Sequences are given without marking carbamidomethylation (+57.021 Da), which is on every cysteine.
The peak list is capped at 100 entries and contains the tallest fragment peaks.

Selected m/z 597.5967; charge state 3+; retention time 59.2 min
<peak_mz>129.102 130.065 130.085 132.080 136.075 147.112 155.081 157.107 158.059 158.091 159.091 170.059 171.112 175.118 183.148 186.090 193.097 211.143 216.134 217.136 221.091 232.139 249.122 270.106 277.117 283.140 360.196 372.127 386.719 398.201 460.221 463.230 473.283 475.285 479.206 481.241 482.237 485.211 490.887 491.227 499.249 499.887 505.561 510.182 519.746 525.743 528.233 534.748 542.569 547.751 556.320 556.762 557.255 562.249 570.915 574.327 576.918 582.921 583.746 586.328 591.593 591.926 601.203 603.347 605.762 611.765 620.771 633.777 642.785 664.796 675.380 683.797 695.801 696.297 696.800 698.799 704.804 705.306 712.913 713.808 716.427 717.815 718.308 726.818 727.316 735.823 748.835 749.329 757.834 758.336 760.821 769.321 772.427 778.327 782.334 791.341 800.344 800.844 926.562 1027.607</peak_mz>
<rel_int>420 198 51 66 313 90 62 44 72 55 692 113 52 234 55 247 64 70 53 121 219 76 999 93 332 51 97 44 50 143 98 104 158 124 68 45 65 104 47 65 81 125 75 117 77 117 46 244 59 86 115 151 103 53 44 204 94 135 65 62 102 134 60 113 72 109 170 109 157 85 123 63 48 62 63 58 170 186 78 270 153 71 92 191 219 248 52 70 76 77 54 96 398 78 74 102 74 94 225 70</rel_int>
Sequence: FEWGDMSKPTTLQGR with a calcium ion in place of two protons (+37.947 Da); the site is not settled
Assignment confidence: 90%
From protein: Uncharacterized protein (NITMOv2_4475, A0A0K2GIZ3)
Precursor neutral mass: 1789.768 Da
Peaks accounted for:
157.107,y1-H2O
158.091,y1-NH3
159.091,Imm-W
175.118,y1
232.139,y2
249.122,a2
277.117,b2
360.196,y3
386.719,y7²⁺
473.283,y4
505.561,y13³⁺
510.182,b8²⁺
556.320,y5-H2O
574.327,y5
591.593,parent-H2O³⁺
591.926,parent-NH3³⁺
664.796,y12²⁺
675.380,y6
748.835,y13-H2O²⁺
749.329,y13-NH3²⁺
757.834,y13²⁺
758.336,y13²⁺ M+1
772.427,y7

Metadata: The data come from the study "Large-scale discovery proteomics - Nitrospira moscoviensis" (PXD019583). This sample is of Nitrospira moscoviensis origin. The protein sample was treated with trypsin for digestion. The data come from Q Exactive.